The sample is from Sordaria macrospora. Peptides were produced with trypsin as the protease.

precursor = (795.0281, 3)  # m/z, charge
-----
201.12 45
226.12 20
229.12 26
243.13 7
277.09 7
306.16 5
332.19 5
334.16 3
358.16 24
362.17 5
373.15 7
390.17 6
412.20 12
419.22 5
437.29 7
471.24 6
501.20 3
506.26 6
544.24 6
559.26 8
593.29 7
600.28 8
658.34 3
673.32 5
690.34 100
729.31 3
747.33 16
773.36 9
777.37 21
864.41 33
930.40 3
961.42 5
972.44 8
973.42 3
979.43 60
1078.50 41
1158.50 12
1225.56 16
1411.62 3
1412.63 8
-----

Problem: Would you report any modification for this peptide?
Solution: Yep: oxidation on M6.

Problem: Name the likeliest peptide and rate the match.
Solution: DLELEM(ox)PQWFVDSSPSSSNAK
Certainty: confident, 99%
Alternative assignments: n/a

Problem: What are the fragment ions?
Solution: y(3) +NAK 332.19; y(4) +S 419.22; y(5) +S 506.26; y(6) +S 593.29; y(7) +P 690.34; y(8) +S 777.37; y(9) +S 864.41; y(10) +D 979.43; y(11) +V 1078.50; y(12) +F 1225.56; b(2) +DL 229.12; b(3) +E 358.16; b(4) +L 471.24; b(5) +E 600.28; b(6) +M(ox) 747.33; b(8) +PQ 972.44; b(9) +W 1158.50; y(7)-17 673.32; y(10)-18 961.42; b(6)-18 729.31; a(2) 201.12; int(PQ) 226.12; int(LE) 243.13; int(EM(ox)) 277.09; int(WF-28) 306.16; int(WF) 334.16; int(FVD) 362.17; int(M(ox)PQ) 373.15; int(LEM(ox)) 390.17; int(PQW) 412.20; int(PSSSNA) 544.24; int(PQWF) 559.26; int(PQWFV) 658.34; int(PQWFVD) 773.36

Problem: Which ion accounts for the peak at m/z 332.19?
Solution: The peak at m/z 332.19 is assigned to y(3), which represents the last 3 residues (NAK), charge 1+.

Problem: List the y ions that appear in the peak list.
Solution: y3, y4, y5, y6, y7, y8, y9, y10, y11 and y12.

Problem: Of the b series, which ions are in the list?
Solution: b2, b3, b4, b5, b6, b8 and b9.